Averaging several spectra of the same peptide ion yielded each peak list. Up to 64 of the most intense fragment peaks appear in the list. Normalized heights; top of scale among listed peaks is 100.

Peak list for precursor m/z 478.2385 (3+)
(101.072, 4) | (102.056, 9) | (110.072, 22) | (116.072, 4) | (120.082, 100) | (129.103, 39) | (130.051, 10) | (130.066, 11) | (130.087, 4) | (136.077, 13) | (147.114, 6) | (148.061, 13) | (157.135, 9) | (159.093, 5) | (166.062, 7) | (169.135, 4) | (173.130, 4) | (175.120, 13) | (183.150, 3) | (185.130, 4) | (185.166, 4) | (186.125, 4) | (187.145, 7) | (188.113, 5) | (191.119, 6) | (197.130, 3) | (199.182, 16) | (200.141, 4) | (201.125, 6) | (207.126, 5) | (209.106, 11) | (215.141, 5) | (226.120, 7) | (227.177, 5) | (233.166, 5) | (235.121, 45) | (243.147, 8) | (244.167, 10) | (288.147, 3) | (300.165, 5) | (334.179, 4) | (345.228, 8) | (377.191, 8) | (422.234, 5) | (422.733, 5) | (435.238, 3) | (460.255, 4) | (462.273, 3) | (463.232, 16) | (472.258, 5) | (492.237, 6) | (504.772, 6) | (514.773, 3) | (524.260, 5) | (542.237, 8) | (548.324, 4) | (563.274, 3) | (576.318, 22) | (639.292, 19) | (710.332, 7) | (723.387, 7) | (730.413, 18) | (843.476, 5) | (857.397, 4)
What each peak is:
148.061  y1 +E
542.237  y4 +HAW
639.292  y5 +P
710.332  y6 +A
857.397  y7 +F
243.147  b2 +NK
300.165  b3 +G
463.232  b4 +Y
576.318  b5 +L
723.387  b6 +F
514.773  b9(2+) +APH
130.051  y1-H2O
226.120  b2-NH3
435.238  a4
548.324  a5
186.125  int. KG
207.126  int. PH-CO
209.106  int. HA
235.121  int. PH
334.179  int. GYL
377.191  int. APHA
462.273  int. KGYL
492.237  int. PHAW
102.056  imm. E
110.072  imm. H
120.082  imm. F
136.077  imm. Y
159.093  imm. W
Putative peptide: NKGYLFAPHAWE
Estimated confidence: very high, 99%
Also possible: nothing close
Modified residues: none
Calculated mass: 1431.6935 Da
Protein match: Transcriptional regulatory protein RstA (rstA, P52108)
Protein positions: 228-239
Taxon: Escherichia coli

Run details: The sample material stems from Escherichia coli. Fragmentation type: HCD.